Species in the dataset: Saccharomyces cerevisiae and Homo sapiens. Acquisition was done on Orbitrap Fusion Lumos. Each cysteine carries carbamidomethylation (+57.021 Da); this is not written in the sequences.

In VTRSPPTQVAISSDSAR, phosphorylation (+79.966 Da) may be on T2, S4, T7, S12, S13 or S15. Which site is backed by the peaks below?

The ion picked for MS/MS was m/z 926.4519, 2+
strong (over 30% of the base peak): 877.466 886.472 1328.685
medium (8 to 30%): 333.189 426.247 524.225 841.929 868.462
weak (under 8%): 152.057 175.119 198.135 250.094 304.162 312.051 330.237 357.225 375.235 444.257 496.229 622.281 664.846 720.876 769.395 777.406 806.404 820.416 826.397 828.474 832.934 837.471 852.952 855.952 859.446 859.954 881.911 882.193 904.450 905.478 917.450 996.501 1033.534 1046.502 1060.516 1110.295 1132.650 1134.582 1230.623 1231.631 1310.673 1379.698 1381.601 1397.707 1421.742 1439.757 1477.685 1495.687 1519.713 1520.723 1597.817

The assignment to S4 agrees with b3+ at 357.225, y15++ at 826.397 and y14+ at 1495.687, while the assignment to T2 does not. b4+ at 524.225, y12+ at 1231.631 and y13+ at 1328.685 can be matched with the modification on S4, but not with it on T7. The observation of b4+ at 524.225, y6+ at 622.281 and y13+ at 1328.685 is consistent with S4 and inconsistent with S12. Modification site S4, peptide VTRS[Phospho]PPTQVAISSDSAR.

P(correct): 99%
Peak labels:
175.119 y1+
333.189 y3+
357.225 b3+
426.247 b4-H3PO4+
496.229 a4+
524.225 b4+
622.281 y6+
664.846 y13++
777.406 y15-H3PO4++
806.404 y8+
826.397 y15++
877.466 precursor-H3PO4++
905.478 y9+
917.450 precursor-H2O++
1033.534 y10+
1046.502 b9+
1132.650 b11-H3PO4+
1134.582 y11+
1230.623 b11+
1231.631 y12+
1310.673 y13-H2O+
1328.685 y13+
1397.707 y14-H3PO4+
1421.742 b14-H3PO4+
1477.685 y14-H2O+
1495.687 y14+
1519.713 b14+
1520.723 b14+ isotope